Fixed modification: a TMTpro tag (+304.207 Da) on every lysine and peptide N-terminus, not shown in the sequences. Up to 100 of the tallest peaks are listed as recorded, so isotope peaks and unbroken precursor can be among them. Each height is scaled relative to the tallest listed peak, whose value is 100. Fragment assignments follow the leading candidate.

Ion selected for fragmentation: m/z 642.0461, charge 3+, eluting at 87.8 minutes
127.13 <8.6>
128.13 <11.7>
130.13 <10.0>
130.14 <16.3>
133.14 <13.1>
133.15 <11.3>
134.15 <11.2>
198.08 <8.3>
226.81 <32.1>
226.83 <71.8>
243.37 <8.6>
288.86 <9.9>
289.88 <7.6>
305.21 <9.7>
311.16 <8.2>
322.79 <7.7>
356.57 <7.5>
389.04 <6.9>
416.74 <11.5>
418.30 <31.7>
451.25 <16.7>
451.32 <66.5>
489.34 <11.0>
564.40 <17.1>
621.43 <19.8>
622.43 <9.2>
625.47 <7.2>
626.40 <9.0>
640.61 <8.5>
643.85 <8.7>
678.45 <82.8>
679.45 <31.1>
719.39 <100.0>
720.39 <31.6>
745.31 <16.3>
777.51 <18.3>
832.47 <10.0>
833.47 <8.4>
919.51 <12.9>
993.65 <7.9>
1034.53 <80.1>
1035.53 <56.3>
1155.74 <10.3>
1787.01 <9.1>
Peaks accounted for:
* 451.32 = y1 +K
* 564.40 = y2 +I
* 621.43 = y3 +G
* 678.45 = y4 +G
* 777.51 = y5 +V
* 418.30 = b1 +I
* 489.34 = b2 +A
* 719.39 = b4 +DD
* 832.47 = b5 +L
* 919.51 = b6 +S
* 1034.53 = b7 +D
* 305.21 = tag ion
* 127.13 = reporter ion
* 128.13 = reporter ion
* 130.13 = reporter ion
* 130.14 = reporter ion
* 133.14 = reporter ion
* 133.15 = reporter ion
* 134.15 = reporter ion
* 622.43 = y3 isotope
* 679.45 = y4 isotope
* 720.39 = b4 isotope
* 833.47 = b5 isotope
* 1035.53 = b7 isotope
ID: IADDLSDIVGGIK 99%
Formula: C73[13C]14H148N16[15N]4O27; Monoisotopic mass: 1923.1174 Da; Precursor mass error: -0.5 ppm; Protein: Orotidine 5'-phosphate decarboxylase (pyrF, Q6MIZ8); Protein's organism: Bdellovibrio bacteriovorus; Stretches of unproven order: none

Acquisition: Derived from Bdellovibrio bacteriovorus HD100. Recorded for this sample: strain: HD100 and K-12 MG1655; material: cell pellet; genotype: wild type; medium: Ca/HEPES buffer. Peptides were produced with trypsin as the protease. These spectra were measured on Orbitrap Fusion Lumos.